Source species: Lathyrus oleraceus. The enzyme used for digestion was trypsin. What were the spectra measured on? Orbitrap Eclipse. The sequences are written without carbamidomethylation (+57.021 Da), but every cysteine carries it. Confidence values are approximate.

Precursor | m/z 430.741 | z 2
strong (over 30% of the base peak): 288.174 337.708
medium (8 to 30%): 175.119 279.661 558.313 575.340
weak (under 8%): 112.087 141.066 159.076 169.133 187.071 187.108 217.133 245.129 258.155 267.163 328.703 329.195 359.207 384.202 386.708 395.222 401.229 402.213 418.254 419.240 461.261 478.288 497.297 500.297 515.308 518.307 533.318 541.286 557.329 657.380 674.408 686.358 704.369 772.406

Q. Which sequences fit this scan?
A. ADVPFRR, probability 99%

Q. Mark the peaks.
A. 112.09 = R-NH3 immonium; 159.08 = a2; 175.12 = y1; 187.07 = b2; 217.13 = internal-PF-CO; 245.13 = internal-PF; 279.66 = y4-NH3²⁺; 288.17 = y4²⁺; 329.20 = y5-NH3²⁺; 337.71 = y5²⁺; 386.71 = y6-NH3²⁺; 395.22 = y6²⁺; 401.23 = internal-PFR; 461.26 = y3-NH3; 478.29 = y3; 500.30 = internal-VPFR; 557.33 = y4-H2O; 558.31 = y4-NH3; 575.34 = y4; 657.38 = y5-NH3; 674.41 = y5; 686.36 = b6; 772.41 = y6-NH3

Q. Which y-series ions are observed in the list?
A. y1, y3, y4, y5 and y6.

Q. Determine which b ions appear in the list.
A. b2 and b6.

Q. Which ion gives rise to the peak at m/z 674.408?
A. m/z 674.408, ion y5, the last 5 residues (VPFRR), charge 1+.

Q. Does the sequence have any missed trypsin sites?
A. No cut occurred after R6, so the count is 1.